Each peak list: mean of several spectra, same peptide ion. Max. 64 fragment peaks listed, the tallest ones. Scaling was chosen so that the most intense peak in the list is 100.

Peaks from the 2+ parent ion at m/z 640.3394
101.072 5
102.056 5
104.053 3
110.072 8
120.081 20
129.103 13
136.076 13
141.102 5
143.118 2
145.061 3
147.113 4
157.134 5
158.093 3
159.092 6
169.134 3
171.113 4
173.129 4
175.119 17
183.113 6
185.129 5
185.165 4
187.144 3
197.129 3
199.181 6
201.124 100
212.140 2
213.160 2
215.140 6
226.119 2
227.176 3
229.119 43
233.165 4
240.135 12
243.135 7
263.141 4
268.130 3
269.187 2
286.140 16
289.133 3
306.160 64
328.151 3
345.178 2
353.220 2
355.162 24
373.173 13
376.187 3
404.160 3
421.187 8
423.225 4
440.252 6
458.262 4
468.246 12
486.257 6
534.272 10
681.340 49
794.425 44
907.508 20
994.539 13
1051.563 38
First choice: DLGSLIFIDMR
Probability: 80%
Competing matches: DLGSLLFIDMR, 20%
Interpreted peaks, assuming the first: 201.124: a2, 306.160: y2, 681.340: y5, 794.425: y6, 229.119: b2, 1051.563: y9, 355.162: b4-H2O, 120.081: imm(F), 907.508: y7, 175.119: y1, 286.140: b3, 994.539: y8, 373.173: b4, 468.246: b5-H2O, 534.272: y4, 421.187: y3, 486.257: b5, 199.181: int. LI-CO, 458.262: a5, 171.113: int. LG, 145.061: int. GS, 227.176: int. LI, 289.133: y2-NH3, 104.053: imm(M), 376.187: int. FID, 158.093: y1-NH3, 268.130: b3-H2O, 404.160: y3-NH3, 143.118: int. LG-CO, 345.178: a4

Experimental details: The sample comes from Escherichia coli. The experiment used HCD for fragmentation.